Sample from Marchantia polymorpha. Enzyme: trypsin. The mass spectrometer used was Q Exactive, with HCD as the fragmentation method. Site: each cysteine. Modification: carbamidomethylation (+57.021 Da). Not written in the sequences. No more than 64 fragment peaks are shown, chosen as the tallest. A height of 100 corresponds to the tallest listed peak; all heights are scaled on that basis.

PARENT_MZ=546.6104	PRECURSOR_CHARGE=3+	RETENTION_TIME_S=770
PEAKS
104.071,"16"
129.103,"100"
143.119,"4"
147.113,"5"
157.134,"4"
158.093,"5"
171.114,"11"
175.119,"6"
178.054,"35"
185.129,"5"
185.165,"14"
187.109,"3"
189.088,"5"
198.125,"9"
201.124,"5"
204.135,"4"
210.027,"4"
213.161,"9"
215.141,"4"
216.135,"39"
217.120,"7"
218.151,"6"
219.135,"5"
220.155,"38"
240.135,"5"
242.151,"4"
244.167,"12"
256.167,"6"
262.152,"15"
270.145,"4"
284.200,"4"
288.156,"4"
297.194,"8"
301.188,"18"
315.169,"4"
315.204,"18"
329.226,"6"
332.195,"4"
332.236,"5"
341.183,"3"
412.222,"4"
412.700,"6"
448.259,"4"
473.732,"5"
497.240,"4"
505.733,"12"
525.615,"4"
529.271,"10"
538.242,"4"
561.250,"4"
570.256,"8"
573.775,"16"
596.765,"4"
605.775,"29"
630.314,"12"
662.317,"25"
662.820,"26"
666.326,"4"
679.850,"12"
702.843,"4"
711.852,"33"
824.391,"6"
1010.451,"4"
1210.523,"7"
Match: SKVIAEGEGTKM(ox)ESR
Estimated confidence: 99%
Mods: oxidation on M12
Molecular formula: C66H116N20O26S
Mass error: +0.2 ppm
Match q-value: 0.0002
Precursor neutral mass: 1636.809 Da
Residues the ladder does not order: S1-K2, G7-E8, G9-T10, K11-E13
Explained peaks:
216.135,b2
711.852,y13^2
605.775,y11^2
662.820,y12^2 M+1
662.317,y12^2
315.204,b3
573.775,y11-CH4SO^2
262.152,y2
679.850,y13-CH4SO^2
630.314,y12-CH4SO^2
505.733,y9^2
198.125,b2-H2O
297.194,b3-H2O
570.256,y10^2
824.391,y7
175.119,y1
412.700,y7^2
473.732,y9-CH4SO^2
158.093,y1-NH3
561.250,y10-H2O^2
1010.451,y9
596.765,y11-H2O^2
284.200,int VIA
702.843,y13-H2O^2
666.326,y5